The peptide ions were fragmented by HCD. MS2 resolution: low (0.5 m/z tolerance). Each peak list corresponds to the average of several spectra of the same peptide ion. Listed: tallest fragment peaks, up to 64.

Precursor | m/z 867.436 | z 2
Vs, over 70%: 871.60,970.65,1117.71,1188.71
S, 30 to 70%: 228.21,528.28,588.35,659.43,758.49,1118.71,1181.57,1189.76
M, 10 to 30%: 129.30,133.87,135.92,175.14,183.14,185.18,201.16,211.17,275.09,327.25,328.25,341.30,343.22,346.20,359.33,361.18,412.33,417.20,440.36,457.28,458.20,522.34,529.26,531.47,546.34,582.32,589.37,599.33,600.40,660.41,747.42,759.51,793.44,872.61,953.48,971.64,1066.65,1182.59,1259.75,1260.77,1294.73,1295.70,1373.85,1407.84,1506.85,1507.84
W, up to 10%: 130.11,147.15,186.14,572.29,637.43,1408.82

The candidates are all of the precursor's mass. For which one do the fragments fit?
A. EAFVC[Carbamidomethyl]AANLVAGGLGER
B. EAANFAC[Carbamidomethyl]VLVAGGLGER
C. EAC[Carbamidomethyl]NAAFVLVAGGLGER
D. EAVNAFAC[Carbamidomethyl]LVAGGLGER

It's C: EAC[Carbamidomethyl]NAAFVLVAGGLGER. b and y ions matched to peaks: 11 for A, 11 for B, 14 for C and 11 for D.

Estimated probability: 0.99
What each peak is: 175.14 (y1); 531.47 (y5); 588.35 (y6); 659.43 (y7); 758.49 (y8); 871.60 (y9); 970.65 (y10); 1117.71 (y11); 1188.71 (y12); 1259.75 (y13); 1373.85 (y14); 201.16 (b2); 546.34 (b5); 183.14 (b2-H2O); 458.20 (b4-NH3); 528.28 (b5-H2O); 599.33 (b6-H2O); 747.42 (b7-NH3); 343.22 (b3-H2O or y3-H2O); 361.18 (b3 or y3); 457.28 (y4-NH3 or b4-H2O); 589.37 (y6 iso1); 660.41 (y7 iso1); 759.51 (y8 iso1); 872.61 (y9 iso1); 971.64 (y10 iso1); 1118.71 (y11 iso1); 1189.76 (y12 iso1); 1260.77 (y13 iso1)